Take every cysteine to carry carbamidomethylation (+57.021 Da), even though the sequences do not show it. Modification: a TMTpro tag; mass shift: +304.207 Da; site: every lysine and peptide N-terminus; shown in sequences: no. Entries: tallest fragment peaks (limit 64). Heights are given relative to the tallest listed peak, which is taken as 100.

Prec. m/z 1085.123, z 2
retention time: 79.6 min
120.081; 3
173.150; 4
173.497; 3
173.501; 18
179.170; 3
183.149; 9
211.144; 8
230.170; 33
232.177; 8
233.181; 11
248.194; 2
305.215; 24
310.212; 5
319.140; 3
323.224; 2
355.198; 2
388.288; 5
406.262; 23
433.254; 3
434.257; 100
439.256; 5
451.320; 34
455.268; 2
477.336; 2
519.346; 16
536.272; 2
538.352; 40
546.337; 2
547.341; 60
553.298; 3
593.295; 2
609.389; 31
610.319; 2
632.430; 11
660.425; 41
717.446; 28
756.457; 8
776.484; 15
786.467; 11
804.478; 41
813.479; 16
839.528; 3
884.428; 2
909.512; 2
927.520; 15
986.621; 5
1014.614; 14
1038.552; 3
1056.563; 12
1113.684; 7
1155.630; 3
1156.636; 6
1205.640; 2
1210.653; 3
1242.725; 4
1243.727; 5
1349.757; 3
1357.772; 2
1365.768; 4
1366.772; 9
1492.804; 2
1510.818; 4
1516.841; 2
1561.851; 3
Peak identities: 120.081 (imm F) | 183.149 (int. PL-28) | 211.144 (int. PL) | 305.215 (tag ion) | 310.212 (int. PLV) | 319.140 (int. NGF) | 355.198 (int. LGSP) | 406.262 (a1) | 434.257 (b1) | 439.256 (int. PLVE) | 451.320 (y1) | 519.346 (a2) | 538.352 (y2) | 547.341 (b2) | 553.298 (int. PLVEN) | 609.389 (y3) | 610.319 (int. PLVENG) | 632.430 (a3) | 660.425 (b3) | 717.446 (b4) | 756.457 (y4) | 776.484 (a5) | 786.467 (b5-18) | 804.478 (b5) | 813.479 (y5) | 909.512 (y6-18) | 927.520 (y6) | 986.621 (a7) | 1014.614 (b7) | 1038.552 (y7-18) | 1056.563 (y7) | 1113.684 (b8) | 1155.630 (y8) | 1242.725 (b9) | 1243.727 (b9 iso1) | 1365.768 (y10) | 1492.804 (y12-17)
Assignment: ELLGSPLVENGFASK (confident, 99%)
Modifications: only the fixed ones
Matched intensity: 81%
Cleavages seen: 13 of 14
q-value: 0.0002
From protein: E3 SUMO-protein ligase RanBP2 (Ranbp2, A0A8I5YC36)
Order not fixed by the main ion series: P6-L7

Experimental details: Sample from Rattus norvegicus. Recorded for this sample: material: whole brain. Digestion of the proteins employed trypsin. Spectra were acquired by HCD fragmentation; the instrument was Orbitrap Fusion.